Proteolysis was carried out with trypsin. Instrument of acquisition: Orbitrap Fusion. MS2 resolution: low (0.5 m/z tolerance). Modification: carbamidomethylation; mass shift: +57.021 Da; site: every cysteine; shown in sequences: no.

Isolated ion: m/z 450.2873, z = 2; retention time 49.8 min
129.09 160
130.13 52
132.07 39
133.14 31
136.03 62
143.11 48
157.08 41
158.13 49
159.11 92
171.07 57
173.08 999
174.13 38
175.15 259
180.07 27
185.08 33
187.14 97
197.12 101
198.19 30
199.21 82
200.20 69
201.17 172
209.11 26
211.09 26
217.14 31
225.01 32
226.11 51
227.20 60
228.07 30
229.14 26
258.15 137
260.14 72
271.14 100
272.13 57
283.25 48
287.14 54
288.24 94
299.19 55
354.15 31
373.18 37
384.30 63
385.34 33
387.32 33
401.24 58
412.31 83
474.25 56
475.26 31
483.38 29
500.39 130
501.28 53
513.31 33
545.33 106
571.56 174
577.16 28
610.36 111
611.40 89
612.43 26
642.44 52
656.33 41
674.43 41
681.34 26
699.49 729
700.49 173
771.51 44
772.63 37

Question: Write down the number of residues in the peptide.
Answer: Length: 9 residues.

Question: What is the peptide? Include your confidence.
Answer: SLGAAVLIR
Probability: 0.99

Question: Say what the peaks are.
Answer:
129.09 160 unassigned
130.13 52 unassigned
132.07 39 unassigned
133.14 31 unassigned
136.03 62 unassigned
143.11 48 unassigned
157.08 41 unassigned
158.13 49 y1-NH3
159.11 92 unassigned
171.07 57 unassigned
173.08 999 a2
174.13 38 unassigned
175.15 259 y1
180.07 27 unassigned
185.08 33 unassigned
187.14 97 unassigned
197.12 101 unassigned
198.19 30 unassigned
199.21 82 unassigned
200.20 69 unassigned
201.17 172 b2
209.11 26 unassigned
211.09 26 unassigned
217.14 31 unassigned
225.01 32 unassigned
226.11 51 unassigned
227.20 60 unassigned
228.07 30 unassigned
229.14 26 unassigned
258.15 137 b3
260.14 72 unassigned
271.14 100 y2-NH3
272.13 57 unassigned
283.25 48 unassigned
287.14 54 unassigned
288.24 94 y2
299.19 55 unassigned
354.15 31 unassigned
373.18 37 unassigned
384.30 63 y3-NH3
385.34 33 unassigned
387.32 33 unassigned
401.24 58 y3
412.31 83 unassigned
474.25 56 unassigned
475.26 31 unassigned
483.38 29 y4-NH3
500.39 130 y4
501.28 53 y4 isotope
513.31 33 unassigned
545.33 106 unassigned
571.56 174 y5
577.16 28 unassigned
610.36 111 unassigned
611.40 89 unassigned
612.43 26 b7
642.44 52 y6
656.33 41 unassigned
674.43 41 unassigned
681.34 26 unassigned
699.49 729 y7
700.49 173 y7 isotope
771.51 44 unassigned
772.63 37 unassigned

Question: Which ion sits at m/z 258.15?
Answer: Peak at m/z 258.15, assigned b3: the first 3 residues (SLG), charge 1+.

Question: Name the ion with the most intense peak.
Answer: The ion at m/z 173.08 is a2, corresponding to the first 2 residues (SL), charge 1+, minus CO.

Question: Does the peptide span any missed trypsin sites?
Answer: No.